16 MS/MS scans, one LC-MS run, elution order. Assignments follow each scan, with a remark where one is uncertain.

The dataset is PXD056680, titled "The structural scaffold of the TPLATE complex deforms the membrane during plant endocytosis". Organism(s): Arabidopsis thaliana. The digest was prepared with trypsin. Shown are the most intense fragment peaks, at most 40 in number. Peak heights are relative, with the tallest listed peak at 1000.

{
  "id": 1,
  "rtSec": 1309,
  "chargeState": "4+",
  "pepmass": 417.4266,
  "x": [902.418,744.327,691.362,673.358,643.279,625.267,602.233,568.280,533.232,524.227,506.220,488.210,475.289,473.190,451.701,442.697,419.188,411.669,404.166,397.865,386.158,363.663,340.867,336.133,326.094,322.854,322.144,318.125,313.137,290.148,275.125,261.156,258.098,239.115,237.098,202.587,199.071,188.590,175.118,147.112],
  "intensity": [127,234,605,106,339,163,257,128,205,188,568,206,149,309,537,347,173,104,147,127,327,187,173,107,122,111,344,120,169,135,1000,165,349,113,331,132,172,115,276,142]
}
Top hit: HHES(-h2o)EYGTTHSEDR
Assignment confidence: favoured, 65%
Also possible: HHESE(-h2o)YGTTHSEDR (outside chance, 15%); HHE(-h2o)SEYGTTHSEDR (outside chance, 5%); other (outside chance, 15%)
Ion assignments, assuming the first:
  175.12 y1
  199.07 int(ES(-h2o))
  202.59 b3²⁺
  237.10 b4²⁺
  239.12 int(TH)
  275.13 b2
  290.15 y2
  313.14 y5-H2O²⁺
  322.14 y5²⁺
  363.66 y6-H2O²⁺
  386.16 b3-H2O
  404.17 b3
  419.19 y3
  442.70 y8-H2O²⁺
  451.70 y8²⁺
  473.19 b4
  488.21 y4-H2O
  506.22 y4
  524.23 y9-H2O²⁺
  533.23 y9²⁺
  602.23 b5
  625.27 y5-H2O
  643.28 y5
  744.33 y6

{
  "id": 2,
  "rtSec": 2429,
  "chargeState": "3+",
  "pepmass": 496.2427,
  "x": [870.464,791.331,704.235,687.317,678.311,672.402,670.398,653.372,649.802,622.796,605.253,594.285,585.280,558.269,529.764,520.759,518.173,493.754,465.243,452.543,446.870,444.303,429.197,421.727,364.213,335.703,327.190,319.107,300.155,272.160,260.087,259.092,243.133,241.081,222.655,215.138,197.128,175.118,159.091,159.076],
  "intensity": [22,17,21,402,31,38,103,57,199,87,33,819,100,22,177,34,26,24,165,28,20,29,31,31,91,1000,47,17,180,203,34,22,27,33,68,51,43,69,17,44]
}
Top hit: LE(cam)EESGDPELRR
Assignment confidence: favoured, 70%
Also possible: other (outside chance, 30%)
Ion assignments:
  175.12 y1
  215.14 int(EL-CO)
  222.66 y3²⁺
  241.08 int(EE-H2O)
  243.13 int(EL)
  259.09 int(EE)
  260.09 int(SGD)
  272.16 a2
  300.16 b2
  327.19 y5-NH3²⁺
  335.70 y5²⁺
  421.73 y7²⁺
  429.20 b3
  444.30 y3
  465.24 y8²⁺
  520.76 y9-H2O²⁺
  529.76 y9²⁺
  585.28 y10-H2O²⁺
  594.29 y10²⁺
  653.37 y5-NH3
  670.40 y5
  678.31 y11-H2O²⁺
  687.32 y11²⁺

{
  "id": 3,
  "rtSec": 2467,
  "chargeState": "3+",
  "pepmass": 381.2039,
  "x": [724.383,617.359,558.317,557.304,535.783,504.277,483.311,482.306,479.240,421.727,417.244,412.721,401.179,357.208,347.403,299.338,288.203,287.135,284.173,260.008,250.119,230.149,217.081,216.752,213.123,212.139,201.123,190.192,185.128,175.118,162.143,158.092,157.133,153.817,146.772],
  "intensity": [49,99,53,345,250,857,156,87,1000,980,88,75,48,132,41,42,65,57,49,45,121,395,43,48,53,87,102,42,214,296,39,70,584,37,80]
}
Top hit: ALDERPD(cam)IR
Assignment confidence: favoured, 75%
Also possible: other (outside chance, 25%)
Ion assignments:
  157.13 a2
  158.09 y1-NH3
  175.12 y1
  185.13 b2
  288.20 y2
  357.21 y5²⁺
  401.18 int(DER)
  412.72 y6-H2O²⁺
  421.73 y6²⁺
  479.24 y7²⁺
  535.78 y8²⁺
  557.30 y4

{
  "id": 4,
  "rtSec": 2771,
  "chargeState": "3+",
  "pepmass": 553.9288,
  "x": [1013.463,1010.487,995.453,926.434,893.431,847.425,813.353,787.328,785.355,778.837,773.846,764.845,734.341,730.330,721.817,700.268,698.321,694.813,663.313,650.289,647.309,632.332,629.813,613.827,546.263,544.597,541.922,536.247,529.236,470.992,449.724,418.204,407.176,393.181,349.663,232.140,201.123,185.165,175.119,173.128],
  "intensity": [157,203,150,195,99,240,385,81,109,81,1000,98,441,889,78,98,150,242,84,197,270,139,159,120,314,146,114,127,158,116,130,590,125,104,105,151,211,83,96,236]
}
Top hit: LSASD(-h2o)GHYISTQGEGR
Assignment confidence: favoured, 65%
Also possible: LSAS(-h2o)DGHYISTQGEGR (outside chance, 25%)
Ion assignments, assuming the first:
  173.13 a2
  175.12 y1
  201.12 b2
  232.14 y2
  407.18 b8²⁺
  418.20 y4
  529.24 y5-NH3
  546.26 y5
  647.31 y6
  650.29 b7
  694.81 y13²⁺
  721.82 y14-NH3²⁺
  730.33 y14²⁺
  734.34 y7
  764.85 y15-H2O²⁺
  773.85 y15²⁺
  785.36 a8
  813.35 b8
  847.43 y8
  926.43 b9
  995.45 b10-H2O
  1010.49 y9
  1013.46 b10

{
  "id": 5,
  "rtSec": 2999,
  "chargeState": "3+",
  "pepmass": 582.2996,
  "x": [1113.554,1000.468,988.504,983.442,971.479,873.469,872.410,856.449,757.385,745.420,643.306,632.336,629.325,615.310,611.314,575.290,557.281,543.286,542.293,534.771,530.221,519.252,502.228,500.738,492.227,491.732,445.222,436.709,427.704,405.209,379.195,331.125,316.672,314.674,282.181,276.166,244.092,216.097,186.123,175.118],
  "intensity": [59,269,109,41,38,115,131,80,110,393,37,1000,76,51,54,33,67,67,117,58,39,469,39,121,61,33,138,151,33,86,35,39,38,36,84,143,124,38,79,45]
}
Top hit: (cam)-LKDGASQDQILNETR
Assignment confidence: uncertain, 45%
Also possible: LK(cam)DGASQDQILNETR (outside chance, 20%); LKD(cam)GASQDQILNETR (outside chance, 5%); other (outside chance, 30%)
Ion assignments, assuming the first:
  175.12 y1
  216.10 int(SQ)
  244.09 int(QD)
  276.17 y2
  282.18 b2-NH3
  316.67 y5²⁺
  331.13 int(SQD)
  379.20 b7²⁺
  405.21 y3
  427.70 b8-H2O²⁺
  436.71 b8²⁺
  491.73 b9-H2O²⁺
  492.23 b9-NH3²⁺
  500.74 b9²⁺
  502.23 y4-NH3
  519.25 y4
  542.29 b5
  557.28 b10²⁺
  611.31 b6-H2O
  615.31 y5-NH3
  629.33 b6
  632.34 y5
  745.42 y6
  757.39 b7
  856.45 y7-NH3
  872.41 b8
  971.48 y8-NH3
  983.44 b9-NH3
  988.50 y8
  1000.47 b9
  1113.55 b10

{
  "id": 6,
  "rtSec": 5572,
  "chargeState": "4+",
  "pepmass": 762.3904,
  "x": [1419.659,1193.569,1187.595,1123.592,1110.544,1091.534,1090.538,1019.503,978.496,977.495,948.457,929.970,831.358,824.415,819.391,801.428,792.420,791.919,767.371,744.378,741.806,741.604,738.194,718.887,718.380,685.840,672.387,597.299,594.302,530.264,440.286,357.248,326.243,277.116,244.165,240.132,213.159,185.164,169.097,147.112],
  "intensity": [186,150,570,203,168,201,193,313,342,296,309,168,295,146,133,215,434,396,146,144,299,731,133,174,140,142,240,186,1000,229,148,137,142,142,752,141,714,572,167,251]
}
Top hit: VIINPNRPSTQTNFFEPAAM(ox)ESIDIPK at M+1
Assignment confidence: secure, 99%
Also possible: -
Modifications: oxidation on M20; Backbone bonds with an ion: 14 of 26
Ion assignments:
  147.11 y1
  169.10 int(PA)
  185.16 a2
  213.16 b2
  240.13 int(PAA)
  244.17 y2
  277.12 int(FE)
  326.24 b3
  357.25 y3
  440.29 b4
  594.30 y11²⁺
  672.39 y6
  718.38 b13²⁺
  718.89 b13²⁺ M+1
  791.92 b14²⁺
  792.42 b14²⁺ M+1
  801.43 y7
  929.97 b16²⁺
  948.46 y8
  978.50 b17²⁺
  1019.50 y9
  1090.54 y10
  1091.53 y10 M+1
  1123.59 y11-CH4SO
  1187.60 y11

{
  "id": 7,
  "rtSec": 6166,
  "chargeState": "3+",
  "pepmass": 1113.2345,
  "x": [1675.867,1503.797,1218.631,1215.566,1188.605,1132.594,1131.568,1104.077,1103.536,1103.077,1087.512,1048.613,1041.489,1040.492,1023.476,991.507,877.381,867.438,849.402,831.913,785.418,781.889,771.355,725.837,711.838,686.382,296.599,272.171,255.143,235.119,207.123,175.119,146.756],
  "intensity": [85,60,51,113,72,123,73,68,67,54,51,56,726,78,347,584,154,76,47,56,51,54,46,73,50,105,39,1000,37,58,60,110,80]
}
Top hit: VYC(cam)M(ox)VAHPLQPHLVATGTNVGIIVSEFDPR at M+1
Assignment confidence: probable, 85%
Also possible: other (outside chance, 15%)
Modifications: carbamidomethylation on C3 and oxidation on M4; Backbone bonds with an ion: 11 of 29
Ion assignments:
  175.12 y1
  207.12 int(HP-CO)
  235.12 int(HP)
  255.14 y2-NH3
  272.17 y2
  781.89 b13²⁺
  849.40 y7
  877.38 b7
  1087.51 b9
  1131.57 b21²⁺
  1132.59 y10
  1215.57 b10
  1503.80 y14
  1675.87 y16

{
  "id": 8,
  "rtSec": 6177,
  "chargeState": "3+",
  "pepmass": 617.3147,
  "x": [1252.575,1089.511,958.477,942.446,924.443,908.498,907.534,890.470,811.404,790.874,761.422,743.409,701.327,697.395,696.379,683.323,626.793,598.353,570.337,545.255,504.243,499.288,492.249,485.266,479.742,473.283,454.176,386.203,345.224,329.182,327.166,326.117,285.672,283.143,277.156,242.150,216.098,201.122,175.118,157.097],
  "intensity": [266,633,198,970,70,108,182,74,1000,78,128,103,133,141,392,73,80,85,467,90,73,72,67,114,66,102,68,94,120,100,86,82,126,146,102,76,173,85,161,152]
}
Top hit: VGLSGALYFMDGS(-h2o)PQAVR
Assignment confidence: probable, 85%
Also possible: other (outside chance, 15%)
Modifications: dehydration on S13; Precursor error: +1.6 ppm; Backbone bonds with an ion: 12 of 17
Ion assignments:
  157.10 b2
  175.12 y1
  201.12 int(LS)
  216.10 int(SGA)
  242.15 int(GAL)
  277.16 y5-NH3²⁺
  285.67 y5²⁺
  329.18 int(LSGA)
  345.22 y3
  473.28 y4
  485.27 b6
  545.26 y10²⁺
  570.34 y5
  598.35 b7
  626.79 y11²⁺
  696.38 y7
  743.41 b8-H2O
  761.42 b8
  790.87 y15²⁺
  811.40 y8
  890.47 b9-H2O
  924.44 y9-H2O
  942.45 y9
  1089.51 y10
  1252.58 y11

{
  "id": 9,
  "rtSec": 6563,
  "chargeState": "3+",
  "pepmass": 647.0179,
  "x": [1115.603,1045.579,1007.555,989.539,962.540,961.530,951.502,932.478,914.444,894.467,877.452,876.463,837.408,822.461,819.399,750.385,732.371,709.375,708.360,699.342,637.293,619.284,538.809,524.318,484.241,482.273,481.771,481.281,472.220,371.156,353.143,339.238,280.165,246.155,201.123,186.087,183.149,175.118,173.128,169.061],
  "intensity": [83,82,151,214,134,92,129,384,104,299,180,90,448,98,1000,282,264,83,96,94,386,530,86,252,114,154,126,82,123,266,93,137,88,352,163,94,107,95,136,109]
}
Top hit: not identified

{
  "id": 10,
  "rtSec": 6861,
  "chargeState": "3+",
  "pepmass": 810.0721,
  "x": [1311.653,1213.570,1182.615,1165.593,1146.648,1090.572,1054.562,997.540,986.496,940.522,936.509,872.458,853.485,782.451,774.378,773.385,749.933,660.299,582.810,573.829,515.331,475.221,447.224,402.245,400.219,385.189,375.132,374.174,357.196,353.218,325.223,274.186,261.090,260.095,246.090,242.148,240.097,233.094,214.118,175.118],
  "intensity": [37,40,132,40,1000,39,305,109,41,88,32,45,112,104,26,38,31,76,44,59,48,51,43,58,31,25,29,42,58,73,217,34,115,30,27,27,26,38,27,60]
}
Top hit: MELSQAIVNMEQGGSAD(-h2o)GLLQVR
Assignment confidence: probable, 85%
Also possible: other (outside chance, 15%)
Modifications: dehydration on D17; Precursor error: +2.4 ppm; Backbone bonds with an ion: 17 of 22
Ion assignments:
  175.12 y1
  214.12 int(VN)
  233.09 a2
  242.15 int(LQ)
  246.09 int(NM)
  261.09 b2
  274.19 y2
  374.17 b3
  375.13 int(NME)
  400.22 int(LSQA)
  402.25 y3
  515.33 y4
  582.81 y12-H2O²⁺
  660.30 b6
  773.39 b7
  782.45 y7
  853.49 y8
  872.46 b8
  940.52 y9
  986.50 b9
  997.54 y10
  1054.56 y11
  1165.59 y12-NH3
  1182.62 y12
  1311.65 y13

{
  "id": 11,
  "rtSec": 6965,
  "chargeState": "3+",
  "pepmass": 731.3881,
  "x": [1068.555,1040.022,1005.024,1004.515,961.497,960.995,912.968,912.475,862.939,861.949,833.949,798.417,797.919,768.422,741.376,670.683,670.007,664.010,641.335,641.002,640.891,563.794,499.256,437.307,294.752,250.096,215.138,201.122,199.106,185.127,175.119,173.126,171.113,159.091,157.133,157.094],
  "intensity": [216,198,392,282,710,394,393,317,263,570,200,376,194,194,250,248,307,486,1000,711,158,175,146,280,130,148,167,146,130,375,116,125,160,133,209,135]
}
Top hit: LASPTGALQD(cam)ILHMNDVLAR
Assignment confidence: outside chance, 20%
Also possible: LASPTGALQDILH(cam)MNDVLAR (outside chance, 10%); other (favoured, 70%)
Ion assignments, assuming the first:
  157.13 a2
  175.12 y1
  185.13 b2
  641.00 y17³⁺
  641.34 y17³⁺ M+1
  670.01 y18³⁺
  741.38 y12²⁺
  797.92 y13²⁺
  861.95 y15²⁺
  912.48 y16²⁺
  961.00 y17²⁺
  961.50 y17²⁺ M+1
  1004.52 y18²⁺
  1005.02 y18²⁺ M+1
  1040.02 y19²⁺
  1068.56 y9

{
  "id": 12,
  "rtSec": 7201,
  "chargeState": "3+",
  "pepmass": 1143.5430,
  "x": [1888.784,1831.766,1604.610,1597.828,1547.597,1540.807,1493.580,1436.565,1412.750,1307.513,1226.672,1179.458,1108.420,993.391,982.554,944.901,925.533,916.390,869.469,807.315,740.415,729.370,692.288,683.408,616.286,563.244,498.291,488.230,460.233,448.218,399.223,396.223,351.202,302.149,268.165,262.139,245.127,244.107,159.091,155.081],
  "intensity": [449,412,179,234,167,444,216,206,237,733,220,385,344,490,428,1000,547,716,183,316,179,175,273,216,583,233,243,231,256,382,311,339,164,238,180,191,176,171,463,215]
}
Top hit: GKPTSLVELPFGWQPGIQE(cam)GAADWDEDWDK
Assignment confidence: uncertain, 55%
Also possible: GKPTSLVE(cam)LPFGWQPGIQEGAADWDEDWDK (outside chance, 15%); other (outside chance, 30%)
Ion assignments, assuming the first:
  155.08 int(PG)
  159.09 immonium W
  244.11 int(GW)
  245.13 int(PF)
  262.14 y2
  268.17 int(PGI)
  302.15 int(PFG)
  396.22 int(QPGI)
  399.22 int(PTSL)
  448.22 y3
  488.23 int(PFGW)
  498.29 int(PTSLV)
  563.24 y4
  616.29 int(PFGWQ)
  683.41 b7
  692.29 y5
  807.32 y6
  925.53 b9
  944.90 y16²⁺
  993.39 y7
  1108.42 y8
  1179.46 y9
  1226.67 b12
  1307.51 y11
  1412.75 b13
  1493.58 y12
  1540.81 b14
  1604.61 y13-NH3
  1888.78 y16

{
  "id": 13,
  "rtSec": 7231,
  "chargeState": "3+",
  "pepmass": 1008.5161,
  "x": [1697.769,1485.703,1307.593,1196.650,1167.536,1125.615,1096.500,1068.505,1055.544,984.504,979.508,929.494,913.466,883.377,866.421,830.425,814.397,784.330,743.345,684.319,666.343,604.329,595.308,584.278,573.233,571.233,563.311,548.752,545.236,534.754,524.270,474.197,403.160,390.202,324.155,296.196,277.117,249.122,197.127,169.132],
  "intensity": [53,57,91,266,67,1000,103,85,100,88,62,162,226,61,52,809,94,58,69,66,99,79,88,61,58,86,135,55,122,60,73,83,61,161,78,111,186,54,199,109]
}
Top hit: FELPPETVAAGD(-h2o)EFAASLAPVVPESEQLK
Assignment confidence: outside chance, 30%
Also possible: FELPPETVAAGDE(-h2o)FAASLAPVVPESEQLK (outside chance, 10%); other (uncertain, 60%)
Ion assignments, assuming the first:
  169.13 int(PV-CO)
  197.13 int(PV)
  249.12 a2
  277.12 b2
  296.20 int(PVV)
  324.16 int(PPE)
  390.20 b3
  524.27 int(PPETV)
  563.31 y10²⁺
  571.23 int(PESEQ)
  595.31 int(PPETVA)
  604.33 y5
  684.32 int(PESEQL)
  814.40 b7
  830.43 y7
  913.47 b8
  929.49 y8
  984.50 b9
  1055.54 b10
  1125.62 y10
  1196.65 y11

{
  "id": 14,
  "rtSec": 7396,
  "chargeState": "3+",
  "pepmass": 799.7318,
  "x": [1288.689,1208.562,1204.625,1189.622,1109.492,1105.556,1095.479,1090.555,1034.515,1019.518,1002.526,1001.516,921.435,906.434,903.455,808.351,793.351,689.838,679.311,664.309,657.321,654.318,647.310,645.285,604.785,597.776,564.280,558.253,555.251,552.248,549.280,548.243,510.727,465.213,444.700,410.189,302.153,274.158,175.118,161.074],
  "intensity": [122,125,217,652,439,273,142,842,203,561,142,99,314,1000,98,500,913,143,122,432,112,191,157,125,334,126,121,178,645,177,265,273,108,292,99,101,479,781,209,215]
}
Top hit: M(cam)LYSPTSSNAVVAILEDC(cam)TIR
Assignment confidence: uncertain, 50%
Also possible: (cam)-MLYSPTSSNAVVAILEDC(cam)TIR (outside chance, 15%); other (outside chance, 35%)
Ion assignments, assuming the first:
  161.07 a1
  175.12 y1
  274.16 a2
  302.15 b2
  465.21 b3
  549.28 y4
  552.25 b4
  558.25 int(PTSSNA)
  664.31 y5
  793.35 y6
  906.43 y7
  1001.52 y8-H2O
  1019.52 y8
  1090.56 y9
  1109.49 b10
  1189.62 y10
  1208.56 b11
  1288.69 y11

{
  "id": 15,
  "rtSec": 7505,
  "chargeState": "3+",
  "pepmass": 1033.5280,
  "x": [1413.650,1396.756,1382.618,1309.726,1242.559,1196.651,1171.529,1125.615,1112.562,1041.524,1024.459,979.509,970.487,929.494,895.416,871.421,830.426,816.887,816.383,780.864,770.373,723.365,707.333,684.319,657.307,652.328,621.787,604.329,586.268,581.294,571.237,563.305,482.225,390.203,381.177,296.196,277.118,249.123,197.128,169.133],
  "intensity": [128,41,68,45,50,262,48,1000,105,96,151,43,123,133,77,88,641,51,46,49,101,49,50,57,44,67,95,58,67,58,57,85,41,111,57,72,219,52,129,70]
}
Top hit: FELPPE(cam)TVAAGDEFAASLAPVVPESEQLK
Assignment confidence: favoured, 70%
Also possible: other (outside chance, 30%)
Ion assignments:
  169.13 int(PV-CO)
  197.13 int(PV)
  249.12 a2
  277.12 b2
  296.20 int(PVV)
  381.18 int(PPE(cam))
  390.20 b3
  482.23 int(PPE(cam)T)
  563.31 y10²⁺
  571.24 int(PESEQ)
  581.29 int(PPE(cam)TV)
  604.33 y5
  652.33 int(PPE(cam)TVA)
  684.32 int(PESEQL)
  770.37 b6
  830.43 y7
  871.42 b7
  929.49 y8
  970.49 b8
  1041.52 b9
  1112.56 b10
  1125.62 y10
  1196.65 y11
  1309.73 y12
  1396.76 y13
  1413.65 b13

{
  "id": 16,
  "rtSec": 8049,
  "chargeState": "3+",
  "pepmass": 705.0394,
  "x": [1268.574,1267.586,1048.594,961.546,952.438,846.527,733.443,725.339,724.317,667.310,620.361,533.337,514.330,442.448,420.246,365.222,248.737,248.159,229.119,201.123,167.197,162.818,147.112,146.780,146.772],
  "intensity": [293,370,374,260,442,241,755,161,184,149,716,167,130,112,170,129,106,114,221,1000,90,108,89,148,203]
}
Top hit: DIGQD(-h2o)GVGLDLSDILSLTATK
Assignment confidence: favoured, 65%
Also possible: DIGQDGVGLD(-h2o)LSDILSLTATK (outside chance, 10%); other (outside chance, 25%)
Ion assignments, assuming the first:
  147.11 y1
  201.12 a2
  229.12 b2
  248.16 y2
  420.25 y4
  533.34 y5
  620.36 y6
  667.31 b7
  724.32 b8
  733.44 y7
  846.53 y8
  952.44 b10
  961.55 y9
  1048.59 y10
  1267.59 b13